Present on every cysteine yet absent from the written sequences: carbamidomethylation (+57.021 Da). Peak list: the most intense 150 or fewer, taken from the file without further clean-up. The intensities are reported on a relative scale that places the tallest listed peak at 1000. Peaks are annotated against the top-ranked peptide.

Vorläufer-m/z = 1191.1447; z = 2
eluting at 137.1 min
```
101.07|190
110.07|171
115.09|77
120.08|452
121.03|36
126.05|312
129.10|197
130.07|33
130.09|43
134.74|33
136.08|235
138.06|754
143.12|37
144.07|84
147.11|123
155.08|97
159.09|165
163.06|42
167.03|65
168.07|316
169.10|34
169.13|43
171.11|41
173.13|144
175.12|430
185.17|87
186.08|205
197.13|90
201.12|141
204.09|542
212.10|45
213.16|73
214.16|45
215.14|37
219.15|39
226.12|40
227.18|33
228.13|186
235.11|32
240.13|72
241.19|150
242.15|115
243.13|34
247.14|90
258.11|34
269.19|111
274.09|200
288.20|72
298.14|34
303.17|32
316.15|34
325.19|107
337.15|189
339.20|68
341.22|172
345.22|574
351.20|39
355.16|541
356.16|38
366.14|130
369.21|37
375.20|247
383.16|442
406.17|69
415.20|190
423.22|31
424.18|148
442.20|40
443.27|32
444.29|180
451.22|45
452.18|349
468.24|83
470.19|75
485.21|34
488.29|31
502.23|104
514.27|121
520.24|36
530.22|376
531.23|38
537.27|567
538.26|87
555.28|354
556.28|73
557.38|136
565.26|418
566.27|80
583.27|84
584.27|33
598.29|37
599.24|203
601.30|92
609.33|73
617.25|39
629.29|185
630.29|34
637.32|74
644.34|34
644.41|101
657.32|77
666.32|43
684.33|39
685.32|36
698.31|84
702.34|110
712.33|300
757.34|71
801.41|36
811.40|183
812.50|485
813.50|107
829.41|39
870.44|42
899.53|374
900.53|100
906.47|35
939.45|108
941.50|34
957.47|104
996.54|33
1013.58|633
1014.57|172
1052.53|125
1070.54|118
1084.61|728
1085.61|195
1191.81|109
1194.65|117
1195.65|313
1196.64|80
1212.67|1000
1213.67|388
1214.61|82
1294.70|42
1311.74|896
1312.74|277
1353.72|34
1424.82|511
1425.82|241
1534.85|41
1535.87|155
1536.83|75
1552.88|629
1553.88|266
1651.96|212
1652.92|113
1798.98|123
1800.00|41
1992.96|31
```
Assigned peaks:
101.07,immonium Q
120.08,immonium F
143.12,int GI-CO
169.10,int PA
171.11,int GI
173.13,a2
175.12,y1
185.17,int LV-CO
201.12,b2
213.16,int LV
214.16,int QL-CO
219.15,int FV-CO
228.13,int VQ
242.15,int QL
247.14,int FV
288.20,y2
298.14,b3-H2O
316.15,b3
341.22,int VQL
345.22,y3
369.21,int PASL
375.20,int FVQ
383.16,int IDN[-17.0265]G
415.20,int N[-17.0265]GIF
442.20,a5
444.29,y4
452.18,b5-H2O
470.19,b5
488.29,int IFVQ
555.28,a6
556.28,a6 isotope
557.38,y5
565.26,b6-H2O
566.27,b6-H2O isotope
583.27,b6
644.41,y6
712.33,b7-H2O
801.41,a8
811.40,b8-H2O
812.50,y8
813.50,y8 isotope
829.41,b8
899.53,y9
957.47,b9
996.54,y10-NH3
1013.58,y10
1052.53,b10-H2O
1070.54,b10
1084.61,y11
1085.61,y11 isotope
1195.65,y12-NH3
1196.64,y12-NH3 isotope
1212.67,y12
1213.67,y12 isotope
1294.70,y13-NH3
1311.74,y13
1312.74,y13 isotope
1424.82,y14
1425.82,y14 isotope
1535.87,y15-NH3
1552.88,y15
1553.88,y15 isotope
1651.96,y16
Peptide call: SIDN[-17.0265]GIFVQLVQANSPASLVGLR - moderate

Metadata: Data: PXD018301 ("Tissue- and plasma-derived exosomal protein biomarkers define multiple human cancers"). Species listed for the study: Homo sapiens and Mus musculus. Exosomes from conditioned media were isolated by sequential centrifugation and 100,000 xg ultracentrifugation; proteins were reduced, alkylated, and digested with LysC/trypsin, desalted on C18, and analysed by nano-LC-MS/MS on Q Exactive instruments. Experimental condition: strain: Pan02 (pancreatic cancer cell line); material: exosomes from cell culture supernatant; extract: sequential ultracentrifugation, tryptic digest. The peptides come from proteins digested with trypsin. Fragmentation mode: HCD.